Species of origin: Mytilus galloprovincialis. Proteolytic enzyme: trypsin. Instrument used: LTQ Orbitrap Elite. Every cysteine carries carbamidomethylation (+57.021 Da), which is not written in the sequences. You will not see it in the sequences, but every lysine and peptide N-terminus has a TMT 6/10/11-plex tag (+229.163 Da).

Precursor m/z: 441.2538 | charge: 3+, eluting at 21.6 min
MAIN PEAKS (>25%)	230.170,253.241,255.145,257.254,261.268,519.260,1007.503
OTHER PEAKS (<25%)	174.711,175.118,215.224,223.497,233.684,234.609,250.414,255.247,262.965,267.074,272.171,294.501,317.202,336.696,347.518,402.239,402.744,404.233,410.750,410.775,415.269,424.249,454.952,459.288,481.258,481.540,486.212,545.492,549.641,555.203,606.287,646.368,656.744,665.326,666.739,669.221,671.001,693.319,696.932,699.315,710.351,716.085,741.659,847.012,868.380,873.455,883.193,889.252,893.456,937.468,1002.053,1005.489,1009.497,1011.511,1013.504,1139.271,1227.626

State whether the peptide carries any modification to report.
No modifications to list.

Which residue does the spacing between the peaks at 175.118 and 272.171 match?
A residue mass of 97.053, that of proline (P), matches the observed gap of 97.053.

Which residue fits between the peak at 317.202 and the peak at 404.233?
The residue matching the gap of 87.031 is serine (S), residue mass 87.032.

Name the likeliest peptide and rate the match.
{"SSDSSKPR": "confident"}

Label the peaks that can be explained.
175.118 (y1), 230.170 (whole tag), 255.145 (y2-NH3), 272.171 (y2), 317.202 (b1), 404.233 (b2), 519.260 (b3), 606.287 (b4), 665.326 (a5), 693.319 (b5)

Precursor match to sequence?
Error in ppm: -0.6 (calculated m/z 441.2541).

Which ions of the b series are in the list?
b1, b2, b3, b4 and b5.

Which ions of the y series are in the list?
y1 and y2.

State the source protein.
Major vault protein (MGAL_10B062589, A0A8B6C847), residues 446 to 453.